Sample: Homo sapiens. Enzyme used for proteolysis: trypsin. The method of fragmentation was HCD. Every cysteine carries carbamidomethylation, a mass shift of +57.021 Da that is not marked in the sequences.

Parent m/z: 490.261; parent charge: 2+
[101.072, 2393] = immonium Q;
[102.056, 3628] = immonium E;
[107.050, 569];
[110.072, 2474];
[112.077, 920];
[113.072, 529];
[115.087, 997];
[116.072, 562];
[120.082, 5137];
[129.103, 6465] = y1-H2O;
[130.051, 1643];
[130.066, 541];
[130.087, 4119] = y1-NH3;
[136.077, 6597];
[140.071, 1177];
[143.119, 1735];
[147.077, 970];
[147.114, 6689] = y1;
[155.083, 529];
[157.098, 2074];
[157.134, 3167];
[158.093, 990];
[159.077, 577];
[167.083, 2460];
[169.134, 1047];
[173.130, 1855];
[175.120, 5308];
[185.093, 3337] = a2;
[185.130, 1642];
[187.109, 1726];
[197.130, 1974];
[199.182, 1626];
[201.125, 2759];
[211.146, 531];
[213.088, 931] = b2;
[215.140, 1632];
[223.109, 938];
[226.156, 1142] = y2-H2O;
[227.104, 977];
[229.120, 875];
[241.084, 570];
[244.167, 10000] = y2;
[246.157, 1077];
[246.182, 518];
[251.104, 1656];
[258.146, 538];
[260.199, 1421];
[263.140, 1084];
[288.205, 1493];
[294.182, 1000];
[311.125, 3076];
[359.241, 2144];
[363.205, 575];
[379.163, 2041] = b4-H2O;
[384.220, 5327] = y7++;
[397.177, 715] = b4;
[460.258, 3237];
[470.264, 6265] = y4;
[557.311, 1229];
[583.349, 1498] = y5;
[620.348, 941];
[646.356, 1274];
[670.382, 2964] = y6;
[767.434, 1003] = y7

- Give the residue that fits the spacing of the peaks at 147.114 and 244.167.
  The gap equals 97.053 and corresponds to proline (P), which has a residue mass of 97.053.

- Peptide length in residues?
  Residue count: 9.

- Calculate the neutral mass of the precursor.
  M = (m/z − 1.00728) × 2 = 978.507 Da.

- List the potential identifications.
  [Gln->pyro-Glu]-QTPSLPEPK (99%)

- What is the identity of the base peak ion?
  The m/z 244.167 peak is y2, meaning the last 2 residues (PK), charge 1+.

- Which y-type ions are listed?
  y1, y2, y4, y5, y6 and y7.